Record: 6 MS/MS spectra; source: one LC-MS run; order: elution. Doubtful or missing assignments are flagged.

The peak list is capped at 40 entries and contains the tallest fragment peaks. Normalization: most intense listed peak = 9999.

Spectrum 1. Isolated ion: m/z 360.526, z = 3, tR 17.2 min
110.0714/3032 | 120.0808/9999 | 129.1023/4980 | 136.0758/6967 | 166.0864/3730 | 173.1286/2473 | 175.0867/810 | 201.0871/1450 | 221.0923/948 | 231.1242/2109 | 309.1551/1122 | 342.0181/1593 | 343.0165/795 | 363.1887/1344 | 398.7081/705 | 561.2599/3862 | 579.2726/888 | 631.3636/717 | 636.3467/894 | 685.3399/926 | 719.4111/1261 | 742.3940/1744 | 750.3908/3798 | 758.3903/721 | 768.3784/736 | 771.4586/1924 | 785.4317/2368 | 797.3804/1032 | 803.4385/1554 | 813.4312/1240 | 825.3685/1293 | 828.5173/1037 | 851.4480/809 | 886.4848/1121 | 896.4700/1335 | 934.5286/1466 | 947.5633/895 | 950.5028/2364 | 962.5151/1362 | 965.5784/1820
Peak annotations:
m/z 166.0864: y1
m/z 742.3940: b6
m/z 813.4312: b7
m/z 363.1887: b6-NH3++
m/z 398.7081: b7-NH3++
m/z 896.4700: b8-H2O
m/z 120.0808: immonium F
Rank 1: KSQNRQATF
Estimated confidence: more likely than not, 80%

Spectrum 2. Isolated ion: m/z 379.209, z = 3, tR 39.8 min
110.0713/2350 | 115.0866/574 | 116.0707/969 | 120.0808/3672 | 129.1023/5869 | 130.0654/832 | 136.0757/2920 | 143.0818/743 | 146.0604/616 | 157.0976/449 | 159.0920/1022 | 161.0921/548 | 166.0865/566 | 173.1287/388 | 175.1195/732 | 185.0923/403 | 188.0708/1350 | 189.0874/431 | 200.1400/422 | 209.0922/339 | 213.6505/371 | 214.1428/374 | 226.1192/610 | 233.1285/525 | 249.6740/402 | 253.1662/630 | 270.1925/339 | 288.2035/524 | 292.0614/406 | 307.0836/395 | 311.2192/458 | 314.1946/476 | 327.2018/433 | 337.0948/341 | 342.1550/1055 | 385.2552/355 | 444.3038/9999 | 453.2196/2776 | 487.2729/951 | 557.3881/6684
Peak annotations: no ion series assigned
Rank 1: no peptide assigned

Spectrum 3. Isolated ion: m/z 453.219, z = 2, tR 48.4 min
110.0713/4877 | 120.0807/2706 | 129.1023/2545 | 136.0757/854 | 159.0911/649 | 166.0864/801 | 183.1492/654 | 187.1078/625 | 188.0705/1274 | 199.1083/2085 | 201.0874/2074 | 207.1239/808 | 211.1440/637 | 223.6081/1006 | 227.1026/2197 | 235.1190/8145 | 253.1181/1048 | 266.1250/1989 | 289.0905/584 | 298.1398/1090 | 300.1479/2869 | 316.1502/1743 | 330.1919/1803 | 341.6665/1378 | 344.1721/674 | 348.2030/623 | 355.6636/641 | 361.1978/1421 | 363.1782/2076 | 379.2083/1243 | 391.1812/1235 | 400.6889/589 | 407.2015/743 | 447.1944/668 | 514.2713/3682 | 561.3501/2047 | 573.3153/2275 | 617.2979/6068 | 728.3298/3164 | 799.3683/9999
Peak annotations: no ion series assigned
Rank 1: no confident match

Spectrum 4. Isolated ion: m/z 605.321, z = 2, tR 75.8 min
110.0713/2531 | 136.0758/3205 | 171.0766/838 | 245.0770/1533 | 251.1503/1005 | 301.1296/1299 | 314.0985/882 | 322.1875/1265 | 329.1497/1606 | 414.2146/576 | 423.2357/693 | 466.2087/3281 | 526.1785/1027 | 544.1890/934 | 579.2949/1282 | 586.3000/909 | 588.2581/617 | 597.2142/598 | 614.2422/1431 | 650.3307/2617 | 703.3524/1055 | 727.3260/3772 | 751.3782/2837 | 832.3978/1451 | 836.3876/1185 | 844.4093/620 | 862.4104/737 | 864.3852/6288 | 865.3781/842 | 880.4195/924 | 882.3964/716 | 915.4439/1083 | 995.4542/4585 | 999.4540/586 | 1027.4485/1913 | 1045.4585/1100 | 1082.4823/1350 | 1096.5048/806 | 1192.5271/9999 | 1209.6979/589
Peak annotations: no ion series assigned
Rank 1: unknown

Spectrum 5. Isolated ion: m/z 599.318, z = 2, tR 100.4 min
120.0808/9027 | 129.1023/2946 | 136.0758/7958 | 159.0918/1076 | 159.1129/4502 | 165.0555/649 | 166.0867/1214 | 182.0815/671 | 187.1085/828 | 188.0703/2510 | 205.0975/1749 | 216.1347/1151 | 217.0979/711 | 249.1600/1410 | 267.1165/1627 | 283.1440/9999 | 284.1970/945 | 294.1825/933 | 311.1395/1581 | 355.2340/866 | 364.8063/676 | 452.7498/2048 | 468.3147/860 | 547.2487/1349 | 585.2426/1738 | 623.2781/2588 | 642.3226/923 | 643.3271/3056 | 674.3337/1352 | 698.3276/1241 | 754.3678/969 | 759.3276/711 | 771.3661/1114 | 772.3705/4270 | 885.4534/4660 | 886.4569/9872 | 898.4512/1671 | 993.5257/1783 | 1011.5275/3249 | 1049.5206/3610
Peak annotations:
m/z 205.0975: y1
m/z 585.2426: y4
m/z 698.3276: y5
m/z 898.4512: y7
m/z 1011.5275: y8
m/z 187.1085: b2
m/z 159.1129: a2
m/z 159.0918: immonium W
Rank 1: SVLTVLHQDW
Estimated confidence: highly likely, 95%

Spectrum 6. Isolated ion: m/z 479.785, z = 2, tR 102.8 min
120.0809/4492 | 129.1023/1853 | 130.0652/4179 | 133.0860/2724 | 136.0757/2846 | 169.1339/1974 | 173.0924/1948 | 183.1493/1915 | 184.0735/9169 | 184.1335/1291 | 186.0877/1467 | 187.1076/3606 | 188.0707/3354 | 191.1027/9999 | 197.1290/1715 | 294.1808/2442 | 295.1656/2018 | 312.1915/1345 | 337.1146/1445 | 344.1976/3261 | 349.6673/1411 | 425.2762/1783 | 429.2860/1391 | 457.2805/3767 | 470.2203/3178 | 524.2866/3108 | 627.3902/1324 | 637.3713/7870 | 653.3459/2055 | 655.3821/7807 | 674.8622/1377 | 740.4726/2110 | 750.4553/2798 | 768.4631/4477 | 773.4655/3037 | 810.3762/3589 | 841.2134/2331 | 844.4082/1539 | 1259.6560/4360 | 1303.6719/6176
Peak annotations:
m/z 191.1027: y2
m/z 457.2805: b4
m/z 655.3821: b6
m/z 768.4631: b7
m/z 173.0924: y2-H2O
m/z 637.3713: b6-H2O
m/z 750.4553: b7-H2O
m/z 183.1493: a2
m/z 429.2860: a4
m/z 627.3902: a6
m/z 740.4726: a7
m/z 294.1808: internal PTI-H2O
m/z 312.1915: internal PTI
m/z 344.1976: internal PVF
m/z 120.0809: immonium F
Rank 1: IPVFPTITA
Estimated confidence: more likely than not, 80%

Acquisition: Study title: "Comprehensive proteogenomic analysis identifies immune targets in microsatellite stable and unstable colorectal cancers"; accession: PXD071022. Sampled organism(s): Homo sapiens. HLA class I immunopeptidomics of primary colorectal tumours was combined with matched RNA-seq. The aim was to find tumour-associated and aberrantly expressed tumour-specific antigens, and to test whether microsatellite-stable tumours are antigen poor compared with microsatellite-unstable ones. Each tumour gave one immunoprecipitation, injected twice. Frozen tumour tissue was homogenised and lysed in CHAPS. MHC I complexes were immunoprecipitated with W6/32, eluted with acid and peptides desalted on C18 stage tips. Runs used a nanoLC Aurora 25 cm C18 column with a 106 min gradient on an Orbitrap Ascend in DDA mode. The sample: material: primary tumor tissue (colon); clinical group: colorectal adenocarcinoma; extract: HLA class I peptides (W6/32 immunoprecipitation). Was there a digestion step? No, the peptides were measured without protease treatment. The peptides were measured on Orbitrap Ascend.